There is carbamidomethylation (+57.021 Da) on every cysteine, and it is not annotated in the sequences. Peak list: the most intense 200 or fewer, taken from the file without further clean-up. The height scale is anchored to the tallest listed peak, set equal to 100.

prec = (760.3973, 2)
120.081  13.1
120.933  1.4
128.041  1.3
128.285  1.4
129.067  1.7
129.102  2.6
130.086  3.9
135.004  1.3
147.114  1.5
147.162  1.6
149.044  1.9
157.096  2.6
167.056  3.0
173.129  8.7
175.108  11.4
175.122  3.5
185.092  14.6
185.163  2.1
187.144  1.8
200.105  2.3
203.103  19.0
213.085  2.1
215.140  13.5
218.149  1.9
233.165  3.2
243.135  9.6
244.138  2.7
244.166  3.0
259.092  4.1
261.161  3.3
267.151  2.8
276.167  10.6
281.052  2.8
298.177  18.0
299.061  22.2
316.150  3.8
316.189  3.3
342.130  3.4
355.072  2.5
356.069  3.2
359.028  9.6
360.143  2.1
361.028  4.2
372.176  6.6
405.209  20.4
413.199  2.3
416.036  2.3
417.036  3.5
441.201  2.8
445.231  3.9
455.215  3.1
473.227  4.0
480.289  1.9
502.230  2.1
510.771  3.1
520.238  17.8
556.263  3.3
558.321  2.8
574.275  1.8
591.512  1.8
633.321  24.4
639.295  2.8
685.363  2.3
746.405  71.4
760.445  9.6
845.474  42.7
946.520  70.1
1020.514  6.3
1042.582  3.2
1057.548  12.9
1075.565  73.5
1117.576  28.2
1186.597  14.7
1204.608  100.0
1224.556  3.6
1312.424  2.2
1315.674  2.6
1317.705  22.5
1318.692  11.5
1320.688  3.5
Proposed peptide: TTIEETVIIDETR
Confidence: very high, 99%
Mods: none; Elemental formula: C64H110N16O26; Calculated monoisotopic mass: 1518.7777 Da; Matched intensity: 74%; Bond coverage: 11 of 12; Protein: Titin isoform X1 (LOC113495447, A0A7E5VNR1); Species: Trichoplusia ni; Measured neutral mass: 1518.780 Da
Assigned peaks:
175.11: a2
175.12: y1
185.09: b2-H2O
187.14: internal TI-CO
203.10: b2
215.14: internal TI
243.14: internal IE
244.14: internal IE isotope
259.09: internal EE
276.17: y2
298.18: b3-H2O
316.19: b3
342.13: internal EET-H2O
360.14: internal EET
372.18: internal IEE
405.21: y3
445.23: b4
473.23: internal TIEE
502.23: y4-H2O
520.24: y4
556.26: b5-H2O
574.28: b5
633.32: y5
746.41: y6
845.47: y7
946.52: y8
1057.55: y9-H2O
1075.57: y9
1186.60: y10-H2O
1204.61: y10
1317.71: y11

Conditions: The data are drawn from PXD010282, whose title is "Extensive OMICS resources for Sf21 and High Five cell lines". The study's record names Spodoptera frugiperda and Trichoplusia ni. Conditions of this sample: strain: High Five; material: cells; extract: tryptic peptides, high pH reversed-phase prefractionated; method: MaxQuant Andromeda peak list, HCD FTMS. The protein sample was treated with trypsin for digestion. Multiply charged fragments may be listed at their singly charged m/z, since the data were charge-deconvoluted.